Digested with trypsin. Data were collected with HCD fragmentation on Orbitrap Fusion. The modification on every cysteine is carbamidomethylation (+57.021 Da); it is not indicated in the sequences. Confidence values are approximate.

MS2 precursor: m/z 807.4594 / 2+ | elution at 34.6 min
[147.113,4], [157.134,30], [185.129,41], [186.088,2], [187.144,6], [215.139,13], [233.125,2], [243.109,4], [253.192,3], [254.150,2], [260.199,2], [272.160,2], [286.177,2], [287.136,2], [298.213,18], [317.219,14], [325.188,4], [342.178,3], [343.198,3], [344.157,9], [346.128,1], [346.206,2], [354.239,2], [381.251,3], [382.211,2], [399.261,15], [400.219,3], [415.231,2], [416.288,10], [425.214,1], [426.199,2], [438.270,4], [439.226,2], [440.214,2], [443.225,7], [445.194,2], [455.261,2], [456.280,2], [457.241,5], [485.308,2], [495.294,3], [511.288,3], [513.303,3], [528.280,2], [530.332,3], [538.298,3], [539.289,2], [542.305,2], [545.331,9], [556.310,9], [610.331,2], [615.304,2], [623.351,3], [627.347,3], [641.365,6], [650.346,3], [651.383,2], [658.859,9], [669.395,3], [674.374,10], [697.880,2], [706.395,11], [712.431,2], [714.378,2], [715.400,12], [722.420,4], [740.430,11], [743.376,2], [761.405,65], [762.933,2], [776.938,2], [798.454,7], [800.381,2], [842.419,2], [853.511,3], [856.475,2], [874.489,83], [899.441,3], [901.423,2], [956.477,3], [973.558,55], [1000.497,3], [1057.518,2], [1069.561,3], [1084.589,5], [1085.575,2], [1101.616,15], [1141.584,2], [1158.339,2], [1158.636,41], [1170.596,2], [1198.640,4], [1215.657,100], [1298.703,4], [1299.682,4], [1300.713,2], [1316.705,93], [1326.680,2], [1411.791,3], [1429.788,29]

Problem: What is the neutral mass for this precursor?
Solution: The expression (m/z − 1.00728) × 2 evaluates to 1612.904 Da.

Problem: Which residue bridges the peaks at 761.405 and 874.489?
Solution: Observed 113.084, residue mass 113.084, matched to leucine or isoleucine (L/I).

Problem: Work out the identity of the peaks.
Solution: {"147.113": "y1", "260.199": "y2", "317.219": "y3", "416.288": "y4", "545.331": "y5", "674.374": "y6", "761.405": "y7", "874.489": "y8", "973.558": "y9", "1101.616": "y10", "1158.636": "y11", "1215.657": "y12", "1316.705": "y13", "658.859": "y13++", "1429.788": "y14", "715.400": "y14++", "185.129": "b2", "298.213": "b3", "399.261": "b4", "456.280": "b5", "513.303": "b6", "641.365": "b7", "740.430": "b8", "853.511": "b9", "1198.640": "b12", "856.475": "y8-H2O", "1084.589": "y10-NH3", "542.305": "y10-H2O++", "1298.703": "y13-H2O", "1299.682": "y13-NH3", "650.346": "y13-NH3++", "1411.791": "y14-H2O", "706.395": "y14-H2O++", "762.933": "y15-H2O++", "381.251": "b4-H2O", "438.270": "b5-H2O", "495.294": "b6-H2O", "623.351": "b7-H2O", "722.420": "b8-H2O", "157.134": "a2", "485.308": "a6", "798.454": "parent-H2O++", "186.088": "internal GQ", "187.144": "internal LT-CO", "215.139": "internal LT", "243.109": "internal GGQ", "254.150": "internal LTG-H2O", "272.160": "internal LTG", "342.178": "internal GGQV", "344.157": "internal TGGQ", "346.128": "internal SEE", "445.194": "internal SEEV"}

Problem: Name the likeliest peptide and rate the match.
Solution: {"AILTGGQVISEEVGLK": 0.99}

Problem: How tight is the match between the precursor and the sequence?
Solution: Theoretical m/z 807.4591; mass error +0.4 ppm.